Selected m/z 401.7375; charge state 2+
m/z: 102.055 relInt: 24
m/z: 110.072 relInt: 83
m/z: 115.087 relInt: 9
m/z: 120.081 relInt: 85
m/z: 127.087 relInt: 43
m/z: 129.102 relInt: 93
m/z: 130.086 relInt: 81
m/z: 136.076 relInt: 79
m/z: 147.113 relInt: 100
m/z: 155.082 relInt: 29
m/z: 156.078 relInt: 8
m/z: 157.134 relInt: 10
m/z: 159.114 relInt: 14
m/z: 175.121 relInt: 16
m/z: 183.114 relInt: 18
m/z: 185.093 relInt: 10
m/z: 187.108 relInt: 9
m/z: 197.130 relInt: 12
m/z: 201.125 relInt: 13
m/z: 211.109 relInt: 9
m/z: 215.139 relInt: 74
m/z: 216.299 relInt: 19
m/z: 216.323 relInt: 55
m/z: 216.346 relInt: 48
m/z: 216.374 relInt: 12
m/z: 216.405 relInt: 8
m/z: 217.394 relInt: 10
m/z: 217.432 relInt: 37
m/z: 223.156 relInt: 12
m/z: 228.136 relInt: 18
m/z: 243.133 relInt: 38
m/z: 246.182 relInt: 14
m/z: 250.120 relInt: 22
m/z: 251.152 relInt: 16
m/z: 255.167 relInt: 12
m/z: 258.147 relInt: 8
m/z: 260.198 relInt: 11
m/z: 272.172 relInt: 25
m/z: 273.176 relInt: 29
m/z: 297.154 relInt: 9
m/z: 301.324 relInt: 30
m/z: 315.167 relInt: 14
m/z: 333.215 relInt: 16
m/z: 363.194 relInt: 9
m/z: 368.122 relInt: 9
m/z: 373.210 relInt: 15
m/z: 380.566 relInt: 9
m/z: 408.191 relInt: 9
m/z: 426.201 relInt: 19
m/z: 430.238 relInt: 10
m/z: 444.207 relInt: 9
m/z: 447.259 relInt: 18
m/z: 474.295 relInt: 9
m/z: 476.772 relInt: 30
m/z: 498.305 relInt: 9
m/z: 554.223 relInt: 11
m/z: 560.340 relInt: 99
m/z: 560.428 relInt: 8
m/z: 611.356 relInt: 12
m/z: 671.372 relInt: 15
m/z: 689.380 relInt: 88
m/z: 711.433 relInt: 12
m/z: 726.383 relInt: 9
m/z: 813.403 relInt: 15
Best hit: IELNSVK
Match confidence: confident
Molecular formula: C35H63N9O12
Precursor error: +1.0 ppm
Bonds covered: 6 of 6
Protein match: Early endosome antigen 1 (Eea1, Q8BL66)
Identified fragments:
102.055	Imm-E
129.102	y1-H2O
130.086	y1-NH3
147.113	y1
215.139	a2
243.133	b2
246.182	y2
297.154	internal LNS-H2O
315.167	internal LNS
333.215	y3
430.238	y4-NH3
444.207	internal ELNS
447.259	y4
560.340	y5
671.372	y6-H2O
689.380	y6

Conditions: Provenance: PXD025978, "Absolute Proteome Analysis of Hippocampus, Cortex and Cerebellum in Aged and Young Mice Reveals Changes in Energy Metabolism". The sample derives from Mus musculus. The sample: strain: C57BL/10J; extract: SDS lysate, MED FASP LysC and trypsin digest. Proteins were digested with trypsin. Fragment spectra were generated by HCD and measured on Q Exactive HF.